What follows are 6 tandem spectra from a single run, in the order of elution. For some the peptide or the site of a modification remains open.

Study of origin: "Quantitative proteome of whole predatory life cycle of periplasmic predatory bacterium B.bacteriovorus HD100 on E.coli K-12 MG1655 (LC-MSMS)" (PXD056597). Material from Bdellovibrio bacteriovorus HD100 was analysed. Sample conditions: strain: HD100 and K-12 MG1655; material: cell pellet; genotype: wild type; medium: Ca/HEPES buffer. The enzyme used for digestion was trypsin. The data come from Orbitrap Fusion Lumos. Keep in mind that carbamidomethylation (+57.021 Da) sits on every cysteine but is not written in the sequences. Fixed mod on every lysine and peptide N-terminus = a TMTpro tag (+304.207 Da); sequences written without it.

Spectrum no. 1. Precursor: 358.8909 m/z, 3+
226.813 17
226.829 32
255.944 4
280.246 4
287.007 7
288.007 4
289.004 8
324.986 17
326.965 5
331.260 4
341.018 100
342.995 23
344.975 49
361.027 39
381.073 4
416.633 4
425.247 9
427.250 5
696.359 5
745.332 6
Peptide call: no peptide assigned

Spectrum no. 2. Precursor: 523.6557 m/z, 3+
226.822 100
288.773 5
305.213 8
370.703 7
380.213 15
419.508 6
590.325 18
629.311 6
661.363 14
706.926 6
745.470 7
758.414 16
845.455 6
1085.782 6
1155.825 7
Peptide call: none found

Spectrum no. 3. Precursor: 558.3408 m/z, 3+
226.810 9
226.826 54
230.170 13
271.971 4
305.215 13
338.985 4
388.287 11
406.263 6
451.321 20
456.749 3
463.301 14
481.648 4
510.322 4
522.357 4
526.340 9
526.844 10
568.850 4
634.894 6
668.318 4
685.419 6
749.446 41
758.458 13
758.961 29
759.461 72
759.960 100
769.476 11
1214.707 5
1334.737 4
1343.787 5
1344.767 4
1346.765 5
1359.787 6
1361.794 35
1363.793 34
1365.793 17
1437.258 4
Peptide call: unassigned

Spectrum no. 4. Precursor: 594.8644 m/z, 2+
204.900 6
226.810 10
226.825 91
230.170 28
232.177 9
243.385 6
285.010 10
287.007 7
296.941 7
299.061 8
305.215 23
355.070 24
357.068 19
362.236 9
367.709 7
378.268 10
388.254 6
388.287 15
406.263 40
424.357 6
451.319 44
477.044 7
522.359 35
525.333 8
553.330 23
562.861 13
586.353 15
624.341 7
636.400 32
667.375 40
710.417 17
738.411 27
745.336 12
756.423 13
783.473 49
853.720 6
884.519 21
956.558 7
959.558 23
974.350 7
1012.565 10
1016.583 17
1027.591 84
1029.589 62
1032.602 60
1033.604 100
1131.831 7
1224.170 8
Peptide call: not identified

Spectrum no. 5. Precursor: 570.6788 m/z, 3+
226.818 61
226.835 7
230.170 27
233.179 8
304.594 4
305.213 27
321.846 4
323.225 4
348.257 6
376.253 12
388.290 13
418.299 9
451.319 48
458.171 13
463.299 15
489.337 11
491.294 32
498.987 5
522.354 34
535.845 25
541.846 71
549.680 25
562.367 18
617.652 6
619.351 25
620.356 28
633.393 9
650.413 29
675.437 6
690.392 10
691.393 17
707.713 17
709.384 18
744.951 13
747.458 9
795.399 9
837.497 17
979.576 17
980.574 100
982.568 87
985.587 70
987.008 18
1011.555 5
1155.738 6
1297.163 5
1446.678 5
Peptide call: no reliable match

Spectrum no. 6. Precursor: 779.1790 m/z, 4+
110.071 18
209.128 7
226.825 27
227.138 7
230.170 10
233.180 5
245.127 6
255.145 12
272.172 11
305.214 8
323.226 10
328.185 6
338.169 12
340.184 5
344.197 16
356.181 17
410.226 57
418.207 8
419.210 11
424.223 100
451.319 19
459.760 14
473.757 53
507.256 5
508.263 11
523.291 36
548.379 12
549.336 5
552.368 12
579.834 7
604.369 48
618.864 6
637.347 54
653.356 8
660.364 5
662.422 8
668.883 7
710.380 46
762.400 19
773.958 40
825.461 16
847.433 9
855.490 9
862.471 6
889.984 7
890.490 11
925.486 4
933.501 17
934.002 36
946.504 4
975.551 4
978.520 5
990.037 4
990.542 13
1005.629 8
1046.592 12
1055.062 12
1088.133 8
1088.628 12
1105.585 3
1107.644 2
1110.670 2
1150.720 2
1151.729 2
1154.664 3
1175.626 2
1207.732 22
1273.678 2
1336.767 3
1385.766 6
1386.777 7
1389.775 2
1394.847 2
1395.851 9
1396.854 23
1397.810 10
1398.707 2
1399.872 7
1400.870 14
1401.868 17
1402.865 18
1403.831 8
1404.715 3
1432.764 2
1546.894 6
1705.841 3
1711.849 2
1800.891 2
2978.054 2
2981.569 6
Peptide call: no peptide assigned